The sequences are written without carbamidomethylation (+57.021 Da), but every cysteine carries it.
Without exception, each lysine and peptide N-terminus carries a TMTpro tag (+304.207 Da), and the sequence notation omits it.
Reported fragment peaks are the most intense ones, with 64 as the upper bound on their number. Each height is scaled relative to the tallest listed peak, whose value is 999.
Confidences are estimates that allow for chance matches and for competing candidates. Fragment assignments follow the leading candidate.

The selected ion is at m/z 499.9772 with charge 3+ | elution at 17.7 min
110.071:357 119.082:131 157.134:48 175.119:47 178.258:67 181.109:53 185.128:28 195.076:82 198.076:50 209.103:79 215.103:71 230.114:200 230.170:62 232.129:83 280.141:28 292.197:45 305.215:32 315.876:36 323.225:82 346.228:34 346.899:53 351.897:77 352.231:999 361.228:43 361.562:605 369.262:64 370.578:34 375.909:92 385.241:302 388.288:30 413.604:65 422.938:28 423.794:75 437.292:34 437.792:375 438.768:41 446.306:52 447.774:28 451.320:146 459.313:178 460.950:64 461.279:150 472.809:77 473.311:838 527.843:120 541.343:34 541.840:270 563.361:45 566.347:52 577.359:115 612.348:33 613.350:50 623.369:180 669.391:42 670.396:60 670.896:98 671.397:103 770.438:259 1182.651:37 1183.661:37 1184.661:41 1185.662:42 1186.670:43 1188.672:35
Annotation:
  232.129 y2
  369.262 b1++
  437.792 b2++
  473.311 b3++
  541.840 b4++
  577.359 b5++
  215.103 y2-NH3
  280.141 internal AHA
  110.071 imm. H
  305.215 intact tag
Peptide: KHAHAINV (confidence 98%)
Modifications: only the fixed ones
Formula: C55[13C]14H114N16[15N]4O16
Precursor error: +1.7 ppm
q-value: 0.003
Protein's organism: Mus musculus

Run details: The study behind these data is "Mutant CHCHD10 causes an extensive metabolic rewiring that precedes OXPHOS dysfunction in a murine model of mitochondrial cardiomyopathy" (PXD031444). The sample originates from Mus musculus. Experimental condition: material: heart. Cleaved with trypsin. Spectra were acquired by HCD fragmentation; the instrument was Orbitrap Fusion Lumos.